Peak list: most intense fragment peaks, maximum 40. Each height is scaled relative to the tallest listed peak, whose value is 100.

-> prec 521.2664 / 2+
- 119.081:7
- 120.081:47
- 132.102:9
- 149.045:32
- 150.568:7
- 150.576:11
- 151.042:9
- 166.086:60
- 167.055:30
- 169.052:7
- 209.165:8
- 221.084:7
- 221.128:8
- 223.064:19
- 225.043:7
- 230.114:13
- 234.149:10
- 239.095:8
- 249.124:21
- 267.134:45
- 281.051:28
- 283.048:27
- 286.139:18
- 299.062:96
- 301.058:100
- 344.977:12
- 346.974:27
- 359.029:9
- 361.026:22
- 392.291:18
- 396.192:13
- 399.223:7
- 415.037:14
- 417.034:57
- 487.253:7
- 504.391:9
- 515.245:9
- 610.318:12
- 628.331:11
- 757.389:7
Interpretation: TQDGLLFTF
Confidence: near certain
Modifications: none
Molecular formula: C49H72N10O15
Theoretical neutral mass: 1040.5179 Da
Precursor error: +0.4 ppm
Matched intensity: 31%
Cleavages seen: 5 of 8
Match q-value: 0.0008
From protein: E3 ISG15--protein ligase HERC5 (HERC5, Q9UII4)
Organism: Homo sapiens
Residues the ladder does not order: T1-Q2, D3-L5
Assignments:
  120.081 immonium F
  166.086 y1
  230.114 b2
  249.124 y2-H2O
  267.134 y2
  286.139 int DGL
  396.192 y3-H2O
  399.223 int DGLL
  487.253 a5
  515.245 b5
  610.318 b6-H2O
  628.331 b6
  757.389 b7-H2O

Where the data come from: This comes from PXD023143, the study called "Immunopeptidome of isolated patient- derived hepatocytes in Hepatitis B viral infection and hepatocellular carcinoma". The sample was obtained from Homo sapiens. A protease was not used on the sample before the peptides were measured. Acquisition details: instrument Orbitrap Fusion Lumos, fragmentation HCD.